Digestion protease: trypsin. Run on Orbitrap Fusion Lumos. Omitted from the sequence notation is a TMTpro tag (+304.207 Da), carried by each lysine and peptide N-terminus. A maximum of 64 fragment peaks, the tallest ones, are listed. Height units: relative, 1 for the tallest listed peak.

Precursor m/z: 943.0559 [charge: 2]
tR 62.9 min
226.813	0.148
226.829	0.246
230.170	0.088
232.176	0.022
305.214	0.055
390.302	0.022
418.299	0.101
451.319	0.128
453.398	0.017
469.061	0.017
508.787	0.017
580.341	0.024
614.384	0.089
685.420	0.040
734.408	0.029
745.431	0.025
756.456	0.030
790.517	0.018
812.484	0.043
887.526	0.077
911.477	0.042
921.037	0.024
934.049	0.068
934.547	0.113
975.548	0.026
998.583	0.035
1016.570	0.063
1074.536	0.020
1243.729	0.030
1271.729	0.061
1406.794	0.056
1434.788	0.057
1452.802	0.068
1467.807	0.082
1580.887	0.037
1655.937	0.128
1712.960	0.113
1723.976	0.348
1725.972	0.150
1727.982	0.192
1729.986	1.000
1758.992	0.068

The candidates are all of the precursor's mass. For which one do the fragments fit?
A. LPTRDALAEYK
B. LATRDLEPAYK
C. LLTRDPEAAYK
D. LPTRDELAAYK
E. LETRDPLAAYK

Candidate D, LPTRDELAAYK. Matched fragment ions of the b and y series: 9 for A, 8 for B, 9 for C, 13 for D and 11 for E.

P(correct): 0.99
Peak assignments:
ion	m/z
y1	451.319
y2	614.384
y3	685.420
y4	756.456
y6	998.583
y10	1467.807
y10^2	734.408
b1	418.299
b5	887.526
b6	1016.570
b6^2	508.787
b9	1271.729
b10	1434.788
a1	390.302
a9	1243.729
a10	1406.794
p-H2O^2	934.049
p-NH3^2	934.547
tag ion	305.214